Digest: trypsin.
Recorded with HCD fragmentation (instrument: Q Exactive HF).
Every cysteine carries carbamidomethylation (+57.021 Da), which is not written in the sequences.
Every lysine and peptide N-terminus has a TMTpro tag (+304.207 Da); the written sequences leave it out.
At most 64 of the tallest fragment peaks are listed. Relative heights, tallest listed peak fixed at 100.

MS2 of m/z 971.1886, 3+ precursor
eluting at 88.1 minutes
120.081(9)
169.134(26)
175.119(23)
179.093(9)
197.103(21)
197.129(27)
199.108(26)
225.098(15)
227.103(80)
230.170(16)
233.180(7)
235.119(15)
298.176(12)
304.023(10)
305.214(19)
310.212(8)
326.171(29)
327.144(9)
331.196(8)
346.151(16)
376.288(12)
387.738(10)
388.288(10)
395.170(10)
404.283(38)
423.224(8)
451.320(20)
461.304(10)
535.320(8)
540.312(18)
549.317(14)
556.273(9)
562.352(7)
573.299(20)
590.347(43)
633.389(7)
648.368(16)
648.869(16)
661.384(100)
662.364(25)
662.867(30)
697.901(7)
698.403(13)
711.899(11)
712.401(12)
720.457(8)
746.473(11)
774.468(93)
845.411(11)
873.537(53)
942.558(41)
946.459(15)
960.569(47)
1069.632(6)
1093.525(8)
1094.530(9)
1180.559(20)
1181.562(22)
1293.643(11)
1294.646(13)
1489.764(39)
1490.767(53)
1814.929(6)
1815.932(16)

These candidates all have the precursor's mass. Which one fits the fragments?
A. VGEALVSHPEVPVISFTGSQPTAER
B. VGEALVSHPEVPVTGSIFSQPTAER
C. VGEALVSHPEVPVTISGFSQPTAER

Chosen: A (VGEALVSHPEVPVISFTGSQPTAER).

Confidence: very high
Fragment matches: 175.119 y1 | 573.299 y5 | 845.411 y8 | 946.459 y9 | 1093.525 y10 | 1180.559 y11 | 1293.643 y12 | 1489.764 y14 | 1814.929 y17 | 404.283 b1 | 461.304 b2 | 590.347 b3 | 661.384 b4 | 774.468 b5 | 873.537 b6 | 960.569 b7 | 549.317 b8 2+ | 662.364 b10 2+ | 711.899 b11 2+ | 556.273 y5-NH3 | 942.558 b7-H2O | 540.312 b8-H2O 2+ | 376.288 a1 | 562.352 a3 | 633.389 a4 | 746.473 a5 | 169.134 internal-VP-CO | 197.103 internal-SH-CO | 197.129 internal-VP | 199.108 internal-PT | 225.098 internal-SH | 227.103 internal-PE | 235.119 internal-HP | 310.212 internal-PVI | 326.171 internal-PEV | 423.224 internal-PEVP | 120.081 Imm-F | 305.214 intact tag | 662.867 b10 2+ M+1 | 712.401 b11 2+ M+1 | 1094.530 y10 M+1 | 1181.562 y11 M+1 | 1294.646 y12 M+1 | 1490.767 y14 M+1